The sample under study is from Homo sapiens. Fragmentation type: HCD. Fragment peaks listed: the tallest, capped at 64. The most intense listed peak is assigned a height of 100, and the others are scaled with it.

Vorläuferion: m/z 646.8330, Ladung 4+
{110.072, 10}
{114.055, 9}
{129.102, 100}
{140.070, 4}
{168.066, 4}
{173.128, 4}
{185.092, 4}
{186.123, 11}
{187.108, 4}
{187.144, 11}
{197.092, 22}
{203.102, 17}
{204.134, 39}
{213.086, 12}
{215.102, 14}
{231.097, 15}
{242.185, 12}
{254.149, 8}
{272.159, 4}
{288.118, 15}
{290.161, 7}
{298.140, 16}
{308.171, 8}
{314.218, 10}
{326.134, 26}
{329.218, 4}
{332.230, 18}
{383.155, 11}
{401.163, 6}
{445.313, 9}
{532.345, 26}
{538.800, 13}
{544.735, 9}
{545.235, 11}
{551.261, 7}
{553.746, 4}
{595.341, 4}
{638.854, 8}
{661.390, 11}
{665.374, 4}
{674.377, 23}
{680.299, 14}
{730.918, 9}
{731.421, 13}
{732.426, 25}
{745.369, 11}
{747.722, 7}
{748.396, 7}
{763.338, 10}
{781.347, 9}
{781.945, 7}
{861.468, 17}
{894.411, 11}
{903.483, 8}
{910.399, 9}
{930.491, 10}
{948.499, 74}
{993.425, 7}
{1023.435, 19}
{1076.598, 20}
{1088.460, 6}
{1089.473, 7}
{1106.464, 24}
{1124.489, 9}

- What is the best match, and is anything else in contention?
  (+42.01)-ATEGLHENETLASLKSEAESLKGK (near certain)

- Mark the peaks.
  {"110.072": "imm. H", "114.055": "b1", "129.102": "y1-H2O", "186.123": "y2-H2O", "187.108": "a2", "197.092": "b2-H2O", "203.102": "int. TE-CO", "204.134": "y2", "213.086": "int. TE-H2O", "215.102": "b2", "231.097": "int. TE", "242.185": "int. LK", "254.149": "int. LAS-H2O", "272.159": "int. LAS", "288.118": "int. TEG", "308.171": "int. GLH", "314.218": "y3-H2O", "326.134": "b3-H2O", "329.218": "int. SLK", "332.230": "y3", "383.155": "b4-H2O", "401.163": "b4", "445.313": "y4", "532.345": "y5", "538.800": "y10^2", "553.746": "b10-H2O^2", "595.341": "y11^2", "638.854": "y12^2", "661.390": "y6", "665.374": "y13-H2O^2", "674.377": "y13^2", "730.918": "y14^2", "731.421": "y14^2 13C", "732.426": "y7", "747.722": "y21^3", "861.468": "y8", "930.491": "y9-H2O", "948.499": "y9", "1023.435": "b9", "1076.598": "y10", "1106.464": "b10-H2O", "1124.489": "b10"}

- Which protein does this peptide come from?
  Guanine nucleotide-binding protein subunit beta-5 (GNB5, O14775), residues 44 to 67.